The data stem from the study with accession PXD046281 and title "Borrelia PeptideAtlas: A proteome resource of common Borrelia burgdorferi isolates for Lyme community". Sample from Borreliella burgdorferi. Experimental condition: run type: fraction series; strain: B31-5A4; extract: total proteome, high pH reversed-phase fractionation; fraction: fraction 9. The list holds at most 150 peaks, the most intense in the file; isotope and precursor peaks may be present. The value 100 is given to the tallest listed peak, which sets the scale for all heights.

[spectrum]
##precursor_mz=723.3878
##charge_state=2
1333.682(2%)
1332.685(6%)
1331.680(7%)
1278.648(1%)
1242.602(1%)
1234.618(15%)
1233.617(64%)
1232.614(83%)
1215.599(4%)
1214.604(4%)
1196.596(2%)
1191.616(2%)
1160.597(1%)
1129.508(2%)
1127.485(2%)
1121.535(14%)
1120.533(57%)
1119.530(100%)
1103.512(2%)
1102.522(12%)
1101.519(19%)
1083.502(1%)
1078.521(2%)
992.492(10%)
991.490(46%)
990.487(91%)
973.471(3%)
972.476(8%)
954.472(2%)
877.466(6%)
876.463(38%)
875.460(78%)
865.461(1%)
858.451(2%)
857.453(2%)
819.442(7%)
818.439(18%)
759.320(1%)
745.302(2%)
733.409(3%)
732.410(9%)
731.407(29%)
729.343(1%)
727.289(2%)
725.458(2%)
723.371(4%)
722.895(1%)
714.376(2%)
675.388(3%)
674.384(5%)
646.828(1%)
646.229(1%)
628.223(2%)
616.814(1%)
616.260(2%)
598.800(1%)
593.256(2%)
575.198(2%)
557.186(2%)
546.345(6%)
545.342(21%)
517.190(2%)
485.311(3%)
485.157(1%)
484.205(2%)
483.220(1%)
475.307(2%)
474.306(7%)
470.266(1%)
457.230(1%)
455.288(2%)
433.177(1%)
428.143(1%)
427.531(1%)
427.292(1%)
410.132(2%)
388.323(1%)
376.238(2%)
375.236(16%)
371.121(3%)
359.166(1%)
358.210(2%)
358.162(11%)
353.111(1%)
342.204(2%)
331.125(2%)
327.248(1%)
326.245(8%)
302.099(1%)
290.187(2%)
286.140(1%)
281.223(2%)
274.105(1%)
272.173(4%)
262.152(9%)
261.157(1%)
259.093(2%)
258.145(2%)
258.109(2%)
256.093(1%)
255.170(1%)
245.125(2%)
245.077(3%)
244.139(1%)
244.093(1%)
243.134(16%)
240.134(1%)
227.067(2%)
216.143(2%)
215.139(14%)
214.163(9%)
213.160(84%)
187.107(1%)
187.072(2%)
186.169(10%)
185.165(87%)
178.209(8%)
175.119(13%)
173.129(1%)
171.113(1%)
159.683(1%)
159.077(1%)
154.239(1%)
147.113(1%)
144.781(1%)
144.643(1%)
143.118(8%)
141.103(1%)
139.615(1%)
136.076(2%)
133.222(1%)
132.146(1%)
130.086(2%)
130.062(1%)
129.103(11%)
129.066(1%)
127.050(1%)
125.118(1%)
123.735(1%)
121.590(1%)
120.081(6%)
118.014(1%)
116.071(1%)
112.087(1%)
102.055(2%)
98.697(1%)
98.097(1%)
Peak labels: none made
What it could be: none found
Neutral mass: 1444.761 Da